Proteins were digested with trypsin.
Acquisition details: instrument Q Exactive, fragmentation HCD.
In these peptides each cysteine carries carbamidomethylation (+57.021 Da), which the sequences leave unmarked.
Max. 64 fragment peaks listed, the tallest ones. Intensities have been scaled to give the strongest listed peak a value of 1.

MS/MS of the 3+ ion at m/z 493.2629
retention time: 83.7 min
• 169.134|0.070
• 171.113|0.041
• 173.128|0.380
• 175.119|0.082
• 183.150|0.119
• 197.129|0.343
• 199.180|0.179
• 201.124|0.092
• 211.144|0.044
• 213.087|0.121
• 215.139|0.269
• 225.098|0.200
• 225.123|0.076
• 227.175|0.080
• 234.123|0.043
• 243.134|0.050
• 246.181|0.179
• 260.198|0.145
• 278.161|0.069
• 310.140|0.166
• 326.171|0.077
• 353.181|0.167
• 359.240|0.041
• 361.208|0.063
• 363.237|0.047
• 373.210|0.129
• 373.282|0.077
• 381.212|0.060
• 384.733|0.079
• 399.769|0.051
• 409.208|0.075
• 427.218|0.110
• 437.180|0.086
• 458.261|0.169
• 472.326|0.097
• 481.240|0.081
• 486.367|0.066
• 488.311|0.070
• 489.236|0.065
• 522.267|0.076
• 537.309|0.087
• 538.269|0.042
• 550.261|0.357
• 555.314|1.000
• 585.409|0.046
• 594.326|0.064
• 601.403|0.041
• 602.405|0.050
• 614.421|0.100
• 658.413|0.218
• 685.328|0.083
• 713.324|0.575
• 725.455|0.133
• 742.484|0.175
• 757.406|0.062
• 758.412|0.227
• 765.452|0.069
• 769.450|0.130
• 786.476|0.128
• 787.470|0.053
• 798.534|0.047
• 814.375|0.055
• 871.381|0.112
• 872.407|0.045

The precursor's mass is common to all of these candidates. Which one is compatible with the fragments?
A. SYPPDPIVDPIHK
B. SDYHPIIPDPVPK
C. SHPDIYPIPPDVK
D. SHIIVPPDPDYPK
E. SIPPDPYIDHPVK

Answer: C
The b and y ions that match come to 0 for A, 4 for B, 10 for C, 1 for D and 2 for E.

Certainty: 99%
Fragment annotation: 246.181: y2; 361.208: y3; 458.261: y4; 555.314: y5; 278.161: y5^2; 765.452: y7; 225.098: b2; 437.180: b4; 550.261: b5; 713.324: b6; 537.309: y5-H2O; 522.267: a5; 685.328: a6; 310.140: int. PPD; 326.171: int. PDI; 409.208: int. PPDV; 489.236: int. PDIY